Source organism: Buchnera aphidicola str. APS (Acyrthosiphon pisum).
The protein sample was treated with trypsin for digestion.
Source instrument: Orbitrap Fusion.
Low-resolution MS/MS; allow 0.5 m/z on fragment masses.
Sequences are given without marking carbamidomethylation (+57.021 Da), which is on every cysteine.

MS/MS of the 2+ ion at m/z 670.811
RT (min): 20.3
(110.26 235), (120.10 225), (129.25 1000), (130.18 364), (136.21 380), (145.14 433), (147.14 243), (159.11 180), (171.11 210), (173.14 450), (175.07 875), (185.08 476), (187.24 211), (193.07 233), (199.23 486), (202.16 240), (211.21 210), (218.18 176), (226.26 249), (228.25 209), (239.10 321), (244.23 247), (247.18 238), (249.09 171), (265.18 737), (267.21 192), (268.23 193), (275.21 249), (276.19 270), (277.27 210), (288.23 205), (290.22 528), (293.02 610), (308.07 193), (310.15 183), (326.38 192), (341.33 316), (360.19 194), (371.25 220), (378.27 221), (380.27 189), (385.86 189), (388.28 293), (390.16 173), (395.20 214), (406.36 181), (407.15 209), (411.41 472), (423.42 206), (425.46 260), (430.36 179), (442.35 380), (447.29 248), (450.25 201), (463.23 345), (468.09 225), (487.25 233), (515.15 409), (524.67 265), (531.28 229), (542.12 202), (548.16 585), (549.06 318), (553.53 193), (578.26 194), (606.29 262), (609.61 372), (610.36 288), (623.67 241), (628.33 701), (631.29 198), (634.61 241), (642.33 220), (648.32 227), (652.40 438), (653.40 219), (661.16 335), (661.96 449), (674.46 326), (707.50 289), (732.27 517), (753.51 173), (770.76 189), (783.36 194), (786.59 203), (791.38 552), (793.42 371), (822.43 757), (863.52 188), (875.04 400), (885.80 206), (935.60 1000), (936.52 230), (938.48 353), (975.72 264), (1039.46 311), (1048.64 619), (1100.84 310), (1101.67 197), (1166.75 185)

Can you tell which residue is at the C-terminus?
R, arginine.

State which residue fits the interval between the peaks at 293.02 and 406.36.
The gap is 113.34, which matches leucine or isoleucine (L/I), residue mass 113.08.

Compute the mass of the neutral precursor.
Neutral mass = 2 × (m/z − 1.00728) = 1339.607 Da.

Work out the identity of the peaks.
175.07 y1 | 463.23 y3 | 578.26 y4 | 707.50 y5 | 822.43 y6 | 935.60 y7 | 1048.64 y8 | 293.02 b2 | 406.36 b3 | 1166.75 b9 | 275.21 b2-H2O | 388.28 b3-H2O | 265.18 a2 | 378.27 a3 | 661.96 p-H2O^2 | 136.21 immonium Y | 936.52 y7 isotope

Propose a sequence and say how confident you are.
EYLLDEDCKR
Estimated confidence: 0.99

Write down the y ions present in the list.
y1, y3, y4, y5, y6, y7 and y8.

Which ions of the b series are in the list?
b2, b3 and b9.

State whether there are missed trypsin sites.
Missed cleavage count: 1; located after K9.